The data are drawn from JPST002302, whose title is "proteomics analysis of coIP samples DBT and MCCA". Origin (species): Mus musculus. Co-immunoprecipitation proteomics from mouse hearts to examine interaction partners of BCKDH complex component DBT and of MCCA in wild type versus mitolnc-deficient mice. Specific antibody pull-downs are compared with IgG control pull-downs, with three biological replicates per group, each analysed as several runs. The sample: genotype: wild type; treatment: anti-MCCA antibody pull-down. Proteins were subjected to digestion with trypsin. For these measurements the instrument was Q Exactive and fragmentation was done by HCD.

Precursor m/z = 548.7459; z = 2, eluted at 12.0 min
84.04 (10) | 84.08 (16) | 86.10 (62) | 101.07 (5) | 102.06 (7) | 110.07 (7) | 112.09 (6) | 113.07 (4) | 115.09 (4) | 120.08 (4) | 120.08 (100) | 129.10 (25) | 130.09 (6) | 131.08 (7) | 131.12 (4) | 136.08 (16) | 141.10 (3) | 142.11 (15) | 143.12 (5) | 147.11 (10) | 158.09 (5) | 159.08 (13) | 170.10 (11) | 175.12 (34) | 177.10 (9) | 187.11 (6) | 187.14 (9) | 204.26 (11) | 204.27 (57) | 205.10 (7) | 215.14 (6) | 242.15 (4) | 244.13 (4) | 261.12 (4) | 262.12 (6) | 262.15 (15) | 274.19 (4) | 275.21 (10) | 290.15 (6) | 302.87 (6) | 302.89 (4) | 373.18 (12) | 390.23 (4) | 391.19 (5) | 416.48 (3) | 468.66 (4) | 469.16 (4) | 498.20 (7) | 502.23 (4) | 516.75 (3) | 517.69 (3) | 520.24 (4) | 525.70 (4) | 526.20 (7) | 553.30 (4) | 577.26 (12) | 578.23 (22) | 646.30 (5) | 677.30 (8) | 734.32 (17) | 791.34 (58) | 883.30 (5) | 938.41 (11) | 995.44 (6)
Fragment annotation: 175.12 y1 +R; 290.15 y2 +D; 578.23 y4 +NC[Propionamide]; 677.30 y5 +V; 734.32 y6 +G; 791.34 y7 +G; 938.41 y8 +F; 995.44 y9 +G; 159.08 b2 +TG; 158.09 y1-NH3; 131.08 a2; 262.12 GFG internal; 112.09 imm. R-NH3; 120.08 imm. F
Rank 1: TGFGGVNC[Propionamide]DR
Confidence: 75%
Other possibilities: anything else (confidence 25%)
Precursor neutral mass: 1095.477 Da